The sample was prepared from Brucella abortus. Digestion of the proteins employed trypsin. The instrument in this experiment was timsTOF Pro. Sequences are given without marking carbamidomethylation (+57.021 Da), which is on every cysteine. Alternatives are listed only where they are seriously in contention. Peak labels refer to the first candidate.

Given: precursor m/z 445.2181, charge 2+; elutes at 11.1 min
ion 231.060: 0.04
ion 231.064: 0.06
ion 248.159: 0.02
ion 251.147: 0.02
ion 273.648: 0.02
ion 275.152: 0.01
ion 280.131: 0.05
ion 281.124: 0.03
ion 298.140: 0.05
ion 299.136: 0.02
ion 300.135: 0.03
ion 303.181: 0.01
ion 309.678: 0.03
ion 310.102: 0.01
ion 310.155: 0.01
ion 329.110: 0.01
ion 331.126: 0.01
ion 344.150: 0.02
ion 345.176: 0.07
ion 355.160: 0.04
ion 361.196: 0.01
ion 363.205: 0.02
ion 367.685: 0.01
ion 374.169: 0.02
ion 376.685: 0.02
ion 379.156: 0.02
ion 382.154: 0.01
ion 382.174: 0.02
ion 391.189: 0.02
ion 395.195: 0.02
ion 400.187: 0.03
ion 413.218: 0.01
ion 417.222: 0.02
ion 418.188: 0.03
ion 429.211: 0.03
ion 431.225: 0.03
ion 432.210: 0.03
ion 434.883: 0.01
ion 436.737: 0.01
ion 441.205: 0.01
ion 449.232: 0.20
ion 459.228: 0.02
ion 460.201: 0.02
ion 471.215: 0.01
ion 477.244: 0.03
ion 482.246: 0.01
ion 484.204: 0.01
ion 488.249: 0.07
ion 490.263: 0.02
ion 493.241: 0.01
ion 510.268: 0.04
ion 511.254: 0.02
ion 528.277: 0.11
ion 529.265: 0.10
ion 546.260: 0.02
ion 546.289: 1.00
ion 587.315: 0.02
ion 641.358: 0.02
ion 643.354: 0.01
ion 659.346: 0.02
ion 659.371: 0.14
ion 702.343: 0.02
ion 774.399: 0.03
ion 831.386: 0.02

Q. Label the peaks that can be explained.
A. 248.16 -> y2 +TK, 449.23 -> y4 +SN, 546.29 -> y5 +P, 273.65 -> y5++, 659.37 -> y6 +L, 774.40 -> y7 +D, 231.06 -> b2 +N(deam)D, 344.15 -> b3 +L, 441.21 -> b4 +P, 345.18 -> y3-NH3, 431.23 -> y4-H2O, 432.21 -> y4-NH3, 528.28 -> y5-H2O, 529.27 -> y5-NH3, 641.36 -> y6-H2O, 281.12 -> int PSN-H2O, 299.14 -> int PSN

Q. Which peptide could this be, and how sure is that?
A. N(deam)DLPSNTK, firm, 99%

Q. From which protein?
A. Dps family protein (BruAb1_2123, Q57AB5), residues 11 to 18.

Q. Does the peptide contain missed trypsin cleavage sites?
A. It has none.